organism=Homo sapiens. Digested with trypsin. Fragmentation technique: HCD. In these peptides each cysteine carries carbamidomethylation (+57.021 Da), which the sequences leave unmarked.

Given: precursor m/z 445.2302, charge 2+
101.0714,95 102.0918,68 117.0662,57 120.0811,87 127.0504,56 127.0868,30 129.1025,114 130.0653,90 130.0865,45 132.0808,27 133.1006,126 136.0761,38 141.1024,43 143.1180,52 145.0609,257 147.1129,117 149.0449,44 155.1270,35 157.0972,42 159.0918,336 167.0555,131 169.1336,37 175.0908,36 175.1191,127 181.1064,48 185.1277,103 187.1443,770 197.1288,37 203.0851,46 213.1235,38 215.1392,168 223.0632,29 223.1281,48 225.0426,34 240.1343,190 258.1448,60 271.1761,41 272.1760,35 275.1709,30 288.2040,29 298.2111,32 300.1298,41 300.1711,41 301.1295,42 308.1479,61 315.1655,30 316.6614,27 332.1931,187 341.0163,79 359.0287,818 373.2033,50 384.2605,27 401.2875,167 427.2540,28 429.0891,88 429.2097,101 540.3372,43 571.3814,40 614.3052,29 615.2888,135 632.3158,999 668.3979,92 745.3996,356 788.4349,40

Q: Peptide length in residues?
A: Residues: 7.

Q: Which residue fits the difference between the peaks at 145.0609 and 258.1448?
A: The spacing comes out at 113.0839. That corresponds to leucine or isoleucine (L/I), residue mass 113.0841.

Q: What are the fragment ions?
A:
147.1129  y1
275.1709  y2
332.1931  y3
632.3158  y5
316.6614  y5²⁺
745.3996  y6
373.2033  y6²⁺
145.0609  b1
258.1448  b2
615.2888  b5
129.1025  y1-H2O
130.0865  y1-NH3
315.1655  y3-NH3
429.2097  y4-NH3
308.1479  y5-NH3²⁺
240.1343  b2-H2O
117.0662  a1
272.1760  int. LW-CO
300.1298  int. NGQ
300.1711  int. LW
301.1295  int. WN
101.0714  Q immonium
159.0918  W immonium

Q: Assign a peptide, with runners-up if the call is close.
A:
1. (+43.01)-TLWNGQK, 0.95

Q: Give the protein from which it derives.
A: Adenylyl cyclase-associated protein 1 (CAP1, Q01518), residues 459 to 465.

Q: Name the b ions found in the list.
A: b1, b2 and b5.

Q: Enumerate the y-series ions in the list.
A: y1, y2, y3, y5 and y6.